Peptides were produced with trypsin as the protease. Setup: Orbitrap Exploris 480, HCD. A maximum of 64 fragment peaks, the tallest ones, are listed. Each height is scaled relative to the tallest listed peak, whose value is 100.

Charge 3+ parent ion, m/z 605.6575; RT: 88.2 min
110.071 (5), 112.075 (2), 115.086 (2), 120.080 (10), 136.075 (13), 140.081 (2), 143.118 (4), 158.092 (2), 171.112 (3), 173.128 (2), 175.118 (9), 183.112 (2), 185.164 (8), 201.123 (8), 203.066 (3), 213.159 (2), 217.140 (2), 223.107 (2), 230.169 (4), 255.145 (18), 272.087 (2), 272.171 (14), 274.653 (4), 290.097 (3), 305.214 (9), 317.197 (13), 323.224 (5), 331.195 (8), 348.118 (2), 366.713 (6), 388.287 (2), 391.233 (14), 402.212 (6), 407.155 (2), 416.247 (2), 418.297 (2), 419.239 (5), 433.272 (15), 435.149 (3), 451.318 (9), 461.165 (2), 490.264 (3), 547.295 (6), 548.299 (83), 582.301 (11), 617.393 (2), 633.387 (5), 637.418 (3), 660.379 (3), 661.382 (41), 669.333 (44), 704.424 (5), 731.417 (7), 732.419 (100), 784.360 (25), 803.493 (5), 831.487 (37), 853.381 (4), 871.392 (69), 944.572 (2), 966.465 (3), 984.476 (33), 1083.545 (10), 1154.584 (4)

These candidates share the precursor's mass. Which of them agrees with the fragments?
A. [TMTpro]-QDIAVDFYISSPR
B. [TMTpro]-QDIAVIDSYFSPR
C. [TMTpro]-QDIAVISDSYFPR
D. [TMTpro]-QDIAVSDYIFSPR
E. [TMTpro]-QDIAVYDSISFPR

The answer is C, [TMTpro]-QDIAVISDSYFPR. Matching the b and y ions to the spectrum gives 10 for A, 13 for B, 16 for C, 10 for D and 11 for E.

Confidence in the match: 99%
Labelled peaks:
120.080: F immonium
136.075: Y immonium
143.118: internal AV-CO
158.092: y1-NH3
171.112: internal AV
173.128: internal IS-CO
175.118: y1
183.112: internal IS-H2O
185.164: internal VI-CO
201.123: internal IS
203.066: internal SD
213.159: internal VI
255.145: y2-NH3
272.087: internal SDS-H2O
272.171: y2
290.097: internal SDS
305.214: tag ion
402.212: y3-NH3
419.239: y3
433.272: b1
548.299: b2
582.301: y4
633.387: a3
661.382: b3
669.333: y5
704.424: a4
732.419: b4
784.360: y6
803.493: a5
831.487: b5
853.381: y7-H2O
871.392: y7
944.572: b6
966.465: y8-H2O
984.476: y8
1083.545: y9
1154.584: y10